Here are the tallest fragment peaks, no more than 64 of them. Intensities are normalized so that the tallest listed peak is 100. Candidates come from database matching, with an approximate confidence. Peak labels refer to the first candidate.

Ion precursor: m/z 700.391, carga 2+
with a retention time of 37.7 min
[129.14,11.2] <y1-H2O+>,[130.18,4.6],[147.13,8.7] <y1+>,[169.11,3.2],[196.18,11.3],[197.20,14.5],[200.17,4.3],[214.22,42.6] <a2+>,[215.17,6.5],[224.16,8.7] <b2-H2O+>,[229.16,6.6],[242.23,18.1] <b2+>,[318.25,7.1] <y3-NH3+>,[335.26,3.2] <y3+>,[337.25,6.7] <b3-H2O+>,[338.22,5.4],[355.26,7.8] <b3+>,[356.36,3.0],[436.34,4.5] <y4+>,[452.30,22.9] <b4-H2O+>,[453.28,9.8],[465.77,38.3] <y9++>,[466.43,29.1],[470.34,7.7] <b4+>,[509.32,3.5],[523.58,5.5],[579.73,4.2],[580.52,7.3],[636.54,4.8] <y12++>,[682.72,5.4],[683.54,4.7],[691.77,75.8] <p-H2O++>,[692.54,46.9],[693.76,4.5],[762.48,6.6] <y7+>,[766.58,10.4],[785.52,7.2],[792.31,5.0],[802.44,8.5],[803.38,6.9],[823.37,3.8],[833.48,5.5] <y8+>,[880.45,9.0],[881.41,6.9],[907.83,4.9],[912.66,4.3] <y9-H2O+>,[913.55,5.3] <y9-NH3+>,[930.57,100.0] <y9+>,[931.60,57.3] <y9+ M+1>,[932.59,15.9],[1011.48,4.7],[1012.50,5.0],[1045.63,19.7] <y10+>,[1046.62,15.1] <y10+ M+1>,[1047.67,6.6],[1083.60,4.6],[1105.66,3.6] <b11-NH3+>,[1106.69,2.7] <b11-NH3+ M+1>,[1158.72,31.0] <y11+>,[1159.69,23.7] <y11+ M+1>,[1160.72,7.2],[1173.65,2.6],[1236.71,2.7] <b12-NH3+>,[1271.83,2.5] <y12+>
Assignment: QILDPAARVTGMK
Certainty: 99%
Chemical formula: C60H106N18O18S
Backbone bonds with an ion: 9 of 12
Order not shown by the fragments: A7-V9, G11-M12

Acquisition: Sampled organism(s): Homo sapiens. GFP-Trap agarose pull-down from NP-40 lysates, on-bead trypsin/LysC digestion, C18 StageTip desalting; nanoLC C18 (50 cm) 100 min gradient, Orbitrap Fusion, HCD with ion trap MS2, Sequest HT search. Enzyme: trypsin. MS/MS on Orbitrap Fusion, fragmentation by HCD. Low-resolution MS/MS; allow 0.5 m/z on fragment masses.